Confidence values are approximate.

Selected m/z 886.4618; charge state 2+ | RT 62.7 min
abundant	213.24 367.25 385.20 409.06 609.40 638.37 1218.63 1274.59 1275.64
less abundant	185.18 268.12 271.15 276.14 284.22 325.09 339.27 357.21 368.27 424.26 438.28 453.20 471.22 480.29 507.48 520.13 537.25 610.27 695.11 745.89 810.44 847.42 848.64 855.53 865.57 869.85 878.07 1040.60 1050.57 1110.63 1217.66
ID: IVATLGPASDTPEMIEK [99%]
Modifications: none
Error: +1.0 ppm
Backbone bonds with an ion: 9 of 16
From protein: Pyruvate kinase (pyk, A0A1S1P7P5)
Precursor neutral mass: 1770.909 Da
Explained peaks: 276.14: y_2; 520.13: y_4; 847.42: y_7; 1217.66: y_11; 609.40: y_11²⁺; 1274.59: y_12; 213.24: b_2; 284.22: b_3; 385.20: b_4; 810.44: b_9; 367.25: b_4-H2O; 480.29: b_5-H2O; 537.25: b_6-H2O; 185.18: a_2; 357.21: a_4; 368.27: b_4-H2O M+1; 1275.64: y_12 M+1

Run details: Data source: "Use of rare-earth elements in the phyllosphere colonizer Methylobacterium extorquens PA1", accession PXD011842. The material is from Methylorubrum extorquens PA1. The sample: strain: PA1; material: bacterial cells; setting: in planta (Arabidopsis thaliana phyllosphere). Proteolysis was carried out with trypsin. How were the spectra acquired? On Orbitrap Fusion, using HCD. Fragment tolerance: 0.5 m/z.